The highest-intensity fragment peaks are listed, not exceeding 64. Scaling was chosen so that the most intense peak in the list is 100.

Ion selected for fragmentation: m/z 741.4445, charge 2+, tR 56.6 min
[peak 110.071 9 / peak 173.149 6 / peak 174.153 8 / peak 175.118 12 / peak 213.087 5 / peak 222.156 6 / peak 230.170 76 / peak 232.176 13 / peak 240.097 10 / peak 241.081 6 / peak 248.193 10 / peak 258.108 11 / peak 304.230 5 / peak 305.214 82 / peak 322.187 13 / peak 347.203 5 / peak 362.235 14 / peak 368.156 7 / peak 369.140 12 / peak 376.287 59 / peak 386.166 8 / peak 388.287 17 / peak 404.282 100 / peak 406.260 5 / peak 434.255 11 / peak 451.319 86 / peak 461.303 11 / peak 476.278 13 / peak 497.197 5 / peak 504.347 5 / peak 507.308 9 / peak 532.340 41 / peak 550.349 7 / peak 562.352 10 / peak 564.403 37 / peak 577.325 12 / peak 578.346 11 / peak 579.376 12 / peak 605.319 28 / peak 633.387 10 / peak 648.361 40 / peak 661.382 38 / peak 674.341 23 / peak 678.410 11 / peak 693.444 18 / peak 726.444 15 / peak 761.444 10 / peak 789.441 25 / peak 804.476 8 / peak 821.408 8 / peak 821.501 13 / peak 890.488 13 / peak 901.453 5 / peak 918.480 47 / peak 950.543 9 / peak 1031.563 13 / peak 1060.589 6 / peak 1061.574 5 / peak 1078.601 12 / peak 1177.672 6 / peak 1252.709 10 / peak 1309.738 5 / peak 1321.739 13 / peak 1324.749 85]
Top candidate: (tmtpro)-VQEQELK(tmtpro) [very high]
Formula: C53[13C]14H114N12[15N]4O20; Calculated monoisotopic mass: 1480.8746 Da; Backbone bonds with an ion: 6 of 6; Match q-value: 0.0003; Protein match: MICOS complex subunit Mic60 (Immt, Q8CAQ8); Precursor neutral mass: 1480.874 Da; Residues whose order the peaks leave open: none
Fragment ions: 404.282 b1; 451.319 y1; 305.214 cleaved tag; 376.287 a1; 918.480 b5; 532.340 b2; 661.382 b3; 564.403 y2; 789.441 b4; 693.444 y3; 821.501 y4; 1031.563 b6; 890.488 a5; 1078.601 y6; 258.108 int(QE); 240.097 int(QE-H2O); 633.387 a3; 761.444 a4; 950.543 y5; 804.476 y4-NH3; 386.166 int(QEQ); 368.156 int(QEQ-H2O); 1060.589 y6-H2O; 901.453 b5-NH3; 1061.574 y6-NH3; 504.347 a2

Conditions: This one is from Mus musculus. Experimental condition: material: chondrocytes; extract: total protein (unenriched); fraction: 10. The peptides come from proteins digested with trypsin. Measurements were performed with Orbitrap Fusion Lumos as the instrument.